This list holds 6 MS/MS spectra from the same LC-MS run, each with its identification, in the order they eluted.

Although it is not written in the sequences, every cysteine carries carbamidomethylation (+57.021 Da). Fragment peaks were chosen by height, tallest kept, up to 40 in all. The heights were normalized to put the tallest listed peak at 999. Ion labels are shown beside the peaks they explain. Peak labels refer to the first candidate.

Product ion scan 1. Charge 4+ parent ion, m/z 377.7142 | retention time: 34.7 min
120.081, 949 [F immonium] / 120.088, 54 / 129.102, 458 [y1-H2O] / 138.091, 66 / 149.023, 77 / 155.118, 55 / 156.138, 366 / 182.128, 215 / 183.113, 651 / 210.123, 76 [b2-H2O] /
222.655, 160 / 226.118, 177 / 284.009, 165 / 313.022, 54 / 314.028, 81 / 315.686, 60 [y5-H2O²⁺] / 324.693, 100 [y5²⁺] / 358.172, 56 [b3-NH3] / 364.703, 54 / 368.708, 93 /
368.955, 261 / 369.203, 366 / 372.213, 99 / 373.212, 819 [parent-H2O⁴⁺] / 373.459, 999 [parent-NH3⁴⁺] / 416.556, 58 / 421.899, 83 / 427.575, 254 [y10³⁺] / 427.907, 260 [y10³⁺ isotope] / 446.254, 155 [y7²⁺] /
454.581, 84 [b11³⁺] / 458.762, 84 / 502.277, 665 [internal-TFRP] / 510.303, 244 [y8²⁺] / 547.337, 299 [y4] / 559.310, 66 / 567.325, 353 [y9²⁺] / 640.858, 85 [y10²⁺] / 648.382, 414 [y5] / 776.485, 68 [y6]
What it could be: {"QVFNKDKTFRPK": 0.99}
Monoisotopic mass: 1506.8307 Da | Error: -2.0 ppm | Share of listed intensity explained: 66%

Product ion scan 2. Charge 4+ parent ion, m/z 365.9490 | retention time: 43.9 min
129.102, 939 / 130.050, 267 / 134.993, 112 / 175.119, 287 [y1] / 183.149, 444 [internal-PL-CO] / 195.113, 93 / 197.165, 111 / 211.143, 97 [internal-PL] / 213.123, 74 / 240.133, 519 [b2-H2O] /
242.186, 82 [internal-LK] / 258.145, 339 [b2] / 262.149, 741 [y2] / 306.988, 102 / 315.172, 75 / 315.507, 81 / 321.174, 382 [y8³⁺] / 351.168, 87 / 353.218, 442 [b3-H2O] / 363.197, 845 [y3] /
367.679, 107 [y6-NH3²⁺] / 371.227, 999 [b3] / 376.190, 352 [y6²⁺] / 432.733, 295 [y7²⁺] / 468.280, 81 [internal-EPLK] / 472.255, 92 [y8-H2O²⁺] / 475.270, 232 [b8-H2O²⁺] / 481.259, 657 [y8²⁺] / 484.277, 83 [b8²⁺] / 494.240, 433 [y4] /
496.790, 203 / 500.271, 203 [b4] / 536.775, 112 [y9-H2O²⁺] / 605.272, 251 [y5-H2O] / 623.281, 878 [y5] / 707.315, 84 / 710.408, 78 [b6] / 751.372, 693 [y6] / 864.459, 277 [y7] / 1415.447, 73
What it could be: {"KELEPLKEMTSR": 0.99}
Monoisotopic mass: 1459.7705 Da | Error: -2.4 ppm | Share of listed intensity explained: 81%

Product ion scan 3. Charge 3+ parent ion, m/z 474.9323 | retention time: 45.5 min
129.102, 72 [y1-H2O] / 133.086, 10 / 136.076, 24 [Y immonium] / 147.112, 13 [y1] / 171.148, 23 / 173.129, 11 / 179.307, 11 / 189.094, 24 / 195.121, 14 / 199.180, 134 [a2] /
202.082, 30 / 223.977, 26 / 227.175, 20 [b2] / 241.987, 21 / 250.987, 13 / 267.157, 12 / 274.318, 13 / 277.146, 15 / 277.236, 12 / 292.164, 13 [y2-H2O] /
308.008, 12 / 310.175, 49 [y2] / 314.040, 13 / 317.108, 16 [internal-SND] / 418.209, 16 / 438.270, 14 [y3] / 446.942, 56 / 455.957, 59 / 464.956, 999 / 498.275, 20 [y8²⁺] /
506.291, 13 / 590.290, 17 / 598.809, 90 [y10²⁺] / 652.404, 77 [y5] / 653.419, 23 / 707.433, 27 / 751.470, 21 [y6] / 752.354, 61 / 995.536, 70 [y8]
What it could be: {"LLSNDEVTIKYK": 0.99}
Monoisotopic mass: 1421.7766 Da | Error: -1.1 ppm | Share of listed intensity explained: 29%

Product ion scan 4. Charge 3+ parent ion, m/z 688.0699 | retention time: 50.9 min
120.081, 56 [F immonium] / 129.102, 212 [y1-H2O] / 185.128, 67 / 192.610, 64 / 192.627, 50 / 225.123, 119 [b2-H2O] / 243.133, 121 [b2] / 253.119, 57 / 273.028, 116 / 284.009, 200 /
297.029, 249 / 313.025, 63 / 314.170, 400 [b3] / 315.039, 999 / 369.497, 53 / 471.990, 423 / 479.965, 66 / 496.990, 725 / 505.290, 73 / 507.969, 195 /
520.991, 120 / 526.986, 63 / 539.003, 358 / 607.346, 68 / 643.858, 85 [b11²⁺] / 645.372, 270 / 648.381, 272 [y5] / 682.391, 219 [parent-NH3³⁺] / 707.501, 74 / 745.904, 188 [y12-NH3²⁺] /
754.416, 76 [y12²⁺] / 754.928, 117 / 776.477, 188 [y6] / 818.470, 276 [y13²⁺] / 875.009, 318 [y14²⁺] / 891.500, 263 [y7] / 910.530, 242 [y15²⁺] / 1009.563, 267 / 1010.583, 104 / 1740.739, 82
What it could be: {"(+42.01)-SIALKQVFNKDKTFRPK": 0.90}
Monoisotopic mass: 2061.1735 Da | Error: +7.0 ppm | Share of listed intensity explained: 38%

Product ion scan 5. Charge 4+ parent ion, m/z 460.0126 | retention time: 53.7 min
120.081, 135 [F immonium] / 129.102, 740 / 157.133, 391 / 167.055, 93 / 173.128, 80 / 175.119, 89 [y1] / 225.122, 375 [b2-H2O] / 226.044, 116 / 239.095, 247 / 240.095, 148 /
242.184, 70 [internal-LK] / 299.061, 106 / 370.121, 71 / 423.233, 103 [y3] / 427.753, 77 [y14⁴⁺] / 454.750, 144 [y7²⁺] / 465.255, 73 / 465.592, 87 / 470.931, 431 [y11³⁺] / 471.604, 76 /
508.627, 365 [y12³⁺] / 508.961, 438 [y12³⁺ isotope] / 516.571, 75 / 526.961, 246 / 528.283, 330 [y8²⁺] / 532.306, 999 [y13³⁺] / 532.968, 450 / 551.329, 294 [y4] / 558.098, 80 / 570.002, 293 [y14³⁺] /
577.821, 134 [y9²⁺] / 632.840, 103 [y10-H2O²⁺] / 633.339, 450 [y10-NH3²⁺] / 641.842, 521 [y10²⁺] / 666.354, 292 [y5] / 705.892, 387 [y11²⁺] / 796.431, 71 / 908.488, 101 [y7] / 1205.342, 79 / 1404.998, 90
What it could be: {"(+42.01)-SIALKQVFNKDKTFR": 0.99}
Monoisotopic mass: 1836.0258 Da | Error: -2.4 ppm | Share of listed intensity explained: 65%

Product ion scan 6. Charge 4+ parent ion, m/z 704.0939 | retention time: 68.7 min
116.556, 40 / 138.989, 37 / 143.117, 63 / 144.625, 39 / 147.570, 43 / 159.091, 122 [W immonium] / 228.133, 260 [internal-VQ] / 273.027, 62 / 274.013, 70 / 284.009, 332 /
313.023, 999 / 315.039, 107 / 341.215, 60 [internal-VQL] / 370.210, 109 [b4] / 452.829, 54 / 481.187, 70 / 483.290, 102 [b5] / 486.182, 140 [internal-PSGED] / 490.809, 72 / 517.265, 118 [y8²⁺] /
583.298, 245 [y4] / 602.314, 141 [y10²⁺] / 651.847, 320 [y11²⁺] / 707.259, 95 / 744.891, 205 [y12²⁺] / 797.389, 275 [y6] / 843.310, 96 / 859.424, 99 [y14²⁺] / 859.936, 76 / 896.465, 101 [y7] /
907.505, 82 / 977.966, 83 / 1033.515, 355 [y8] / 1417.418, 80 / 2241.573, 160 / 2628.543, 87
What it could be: {"AAVQLPSGEDQNDWVAVHVVDFFNR": 0.90}
Monoisotopic mass: 2812.3569 Da | Error: -3.7 ppm | Share of listed intensity explained: 49%

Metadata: In terms of species, the sample is from Homo sapiens. The digestion used trypsin. The technique used to fragment the peptides was HCD.